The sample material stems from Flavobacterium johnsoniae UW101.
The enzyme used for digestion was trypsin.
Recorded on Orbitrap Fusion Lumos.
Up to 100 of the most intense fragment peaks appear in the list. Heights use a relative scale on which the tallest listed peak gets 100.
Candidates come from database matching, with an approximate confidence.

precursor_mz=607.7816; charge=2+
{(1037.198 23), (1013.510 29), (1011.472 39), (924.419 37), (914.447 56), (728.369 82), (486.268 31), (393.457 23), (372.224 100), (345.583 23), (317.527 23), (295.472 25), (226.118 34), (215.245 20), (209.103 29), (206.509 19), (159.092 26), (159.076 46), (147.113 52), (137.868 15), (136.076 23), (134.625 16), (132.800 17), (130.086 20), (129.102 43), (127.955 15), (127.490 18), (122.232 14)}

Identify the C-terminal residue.
Lysine (K).

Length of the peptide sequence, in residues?
10 residues long.

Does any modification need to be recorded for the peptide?
Modifications to report: none.

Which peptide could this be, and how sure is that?
DANWNQNPQK, 99%

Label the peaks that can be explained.
y1-H2O = 129.10 | y1-NH3 = 130.09 | y1 = 147.11 | a2 = 159.08 | immonium W = 159.09 | internal PQ = 226.12 | y3 = 372.22 | y4 = 486.27 | y6 = 728.37 | y7 = 914.45 | y8-NH3 = 1011.47

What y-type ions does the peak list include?
y1, y3, y4, y6 and y7.

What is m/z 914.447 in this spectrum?
The ion y7 accounts for m/z 914.447: the last 7 residues (WNQNPQK), charge 1+.

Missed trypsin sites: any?
There are none.

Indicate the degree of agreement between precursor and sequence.
We calculate m/z 607.7811, so the error is +0.9 ppm.